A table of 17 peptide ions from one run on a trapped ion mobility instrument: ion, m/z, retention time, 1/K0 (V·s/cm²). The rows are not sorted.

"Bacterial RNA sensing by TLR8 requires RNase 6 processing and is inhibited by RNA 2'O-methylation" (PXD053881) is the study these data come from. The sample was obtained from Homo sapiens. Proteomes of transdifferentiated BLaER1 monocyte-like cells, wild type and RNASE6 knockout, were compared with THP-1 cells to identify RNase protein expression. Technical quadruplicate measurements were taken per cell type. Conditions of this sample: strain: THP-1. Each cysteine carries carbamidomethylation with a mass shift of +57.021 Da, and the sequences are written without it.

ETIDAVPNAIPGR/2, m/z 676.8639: 47.8 min, 1/K0 0.947
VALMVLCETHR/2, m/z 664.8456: 44.4 min, 1/K0 0.978
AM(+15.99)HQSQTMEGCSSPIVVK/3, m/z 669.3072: 23.3 min, 1/K0 0.865
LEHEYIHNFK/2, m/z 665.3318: 15.8 min, 1/K0 0.970
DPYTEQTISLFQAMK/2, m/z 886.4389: 83.8 min, 1/K0 1.103
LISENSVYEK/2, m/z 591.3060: 24.1 min, 1/K0 0.903
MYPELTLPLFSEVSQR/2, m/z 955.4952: 89.0 min, 1/K0 1.151
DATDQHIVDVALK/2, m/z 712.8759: 45.2 min, 1/K0 0.977
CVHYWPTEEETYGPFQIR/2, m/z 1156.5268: 71.7 min, 1/K0 1.245
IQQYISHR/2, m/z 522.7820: 8.1 min, 1/K0 0.836
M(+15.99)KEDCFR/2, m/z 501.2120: 5.1 min, 1/K0 0.805
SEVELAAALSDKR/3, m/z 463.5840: 39.4 min, 1/K0 0.796
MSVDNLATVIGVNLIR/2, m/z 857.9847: 89.1 min, 1/K0 1.093
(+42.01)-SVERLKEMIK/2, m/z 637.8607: 23.9 min, 1/K0 0.959
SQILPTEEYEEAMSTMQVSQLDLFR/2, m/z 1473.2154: 91.1 min, 1/K0 1.409
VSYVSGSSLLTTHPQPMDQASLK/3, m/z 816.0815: 62.1 min, 1/K0 0.968
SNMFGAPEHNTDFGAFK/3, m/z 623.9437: 56.7 min, 1/K0 0.806